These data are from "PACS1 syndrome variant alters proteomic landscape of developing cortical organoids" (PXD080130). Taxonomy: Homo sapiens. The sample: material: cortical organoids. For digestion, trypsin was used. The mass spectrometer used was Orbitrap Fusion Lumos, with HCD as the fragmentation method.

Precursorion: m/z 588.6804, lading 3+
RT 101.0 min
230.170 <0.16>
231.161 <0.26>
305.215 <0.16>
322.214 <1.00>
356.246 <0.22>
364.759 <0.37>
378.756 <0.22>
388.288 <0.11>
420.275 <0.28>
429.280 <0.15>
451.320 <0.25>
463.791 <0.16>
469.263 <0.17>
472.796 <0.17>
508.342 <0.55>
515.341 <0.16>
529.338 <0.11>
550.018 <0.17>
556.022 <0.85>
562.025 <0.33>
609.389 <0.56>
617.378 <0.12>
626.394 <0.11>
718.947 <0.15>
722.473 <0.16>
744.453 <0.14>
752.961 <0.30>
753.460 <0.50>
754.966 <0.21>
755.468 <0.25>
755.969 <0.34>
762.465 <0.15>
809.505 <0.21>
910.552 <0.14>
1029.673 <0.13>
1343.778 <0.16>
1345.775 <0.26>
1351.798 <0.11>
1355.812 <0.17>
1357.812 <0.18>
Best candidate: [TMTpro]-RLS[Phospho]ITSLTGK[TMTpro]
Estimated confidence: almost certain
Elemental formula: C62[13C]14H137N16[15N]4O24P
Monoisotopic mass: 1763.0203 Da
Precursor error: -0.5 ppm
Explained intensity: 49%
Cleavages seen: 7 of 9
Protein match: DENN domain-containing protein 5B (DENND5B, Q6ZUT9)
Taxon: Homo sapiens
Residues whose order the peaks leave open: L2-I4
Fragment assignments:
mz,ion
231.161,b1++
305.215,whole tag
322.214,b3-H3PO4++
378.756,b4-H3PO4++
429.280,b5-H3PO4++
451.320,y1
469.263,b5-H2O++
472.796,b6-H3PO4++
508.342,y2
529.338,b7-H3PO4++
556.022,parent-H3PO4+++
609.389,y3
722.473,y4
809.505,y5
910.552,y6